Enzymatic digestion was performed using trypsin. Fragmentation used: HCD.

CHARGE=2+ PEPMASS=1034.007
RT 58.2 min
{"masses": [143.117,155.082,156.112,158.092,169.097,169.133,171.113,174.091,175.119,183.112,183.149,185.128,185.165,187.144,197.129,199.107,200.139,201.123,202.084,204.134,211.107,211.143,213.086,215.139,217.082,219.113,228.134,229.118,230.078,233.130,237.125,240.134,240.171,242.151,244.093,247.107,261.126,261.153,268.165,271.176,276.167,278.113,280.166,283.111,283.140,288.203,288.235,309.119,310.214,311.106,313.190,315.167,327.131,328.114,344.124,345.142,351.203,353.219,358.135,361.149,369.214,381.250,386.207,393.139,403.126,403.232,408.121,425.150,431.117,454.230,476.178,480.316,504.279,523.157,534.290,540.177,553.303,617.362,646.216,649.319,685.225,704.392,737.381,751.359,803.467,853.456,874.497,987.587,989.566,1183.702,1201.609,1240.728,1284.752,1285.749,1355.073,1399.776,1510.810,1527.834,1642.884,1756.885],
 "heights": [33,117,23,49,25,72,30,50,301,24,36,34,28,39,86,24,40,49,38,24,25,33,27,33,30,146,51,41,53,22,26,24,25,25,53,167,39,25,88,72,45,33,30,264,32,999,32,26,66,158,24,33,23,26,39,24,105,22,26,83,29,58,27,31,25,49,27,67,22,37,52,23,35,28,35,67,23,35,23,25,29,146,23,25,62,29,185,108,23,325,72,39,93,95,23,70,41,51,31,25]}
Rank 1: M[+15.9949]YNDQDTPVIAVSLTDIR
Reliability: 99%
Mods: oxidation on M1 | Monoisotopic mass: 2065.9990 Da | Bond coverage: 15 of 17 | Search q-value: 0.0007 | Termini: one end was not made by the enzyme | Residues the ladder does not order: M1-Y2, P8-V9
Peak labels: 143.117: internal-AV-CO, 158.092: y1-NH3, 169.133: internal-PV-CO, 171.113: internal-AV, 175.119: y1, 183.112: internal-SL-H2O, 185.128: internal-IA, 187.144: internal-LT-CO, 197.129: internal-PV, 199.107: internal-TP, 201.123: internal-SL, 202.084: internal-ND-CO, 215.139: internal-LT, 217.082: internal-DT, 229.118: internal-DI, 230.078: internal-ND, 244.093: internal-DQ, 247.107: b2-CH4SO, 271.176: y2-NH3, 278.113: internal-YN, 283.111: a2, 288.203: y2, 310.214: internal-PVI, 311.106: b2, 327.131: internal-QDT-H2O, 345.142: internal-QDT, 358.135: internal-NDQ, 361.149: b3-CH4SO, 381.250: internal-PVIA, 386.207: y3-NH3, 393.139: internal-YND, 403.232: y3, 408.121: b3-NH3, 425.150: b3, 476.178: b4-CH4SO, 480.316: internal-PVIAV, 504.279: y4, 523.157: b4-NH3, 540.177: b4, 617.362: y5, 704.392: y6, 803.467: y7, 874.497: y8, 987.587: y9, 1183.702: y11, 1284.752: y12, 1285.749: y12 isotope, 1399.776: y13, 1510.810: y14-NH3, 1527.834: y14, 1642.884: y15, 1756.885: y16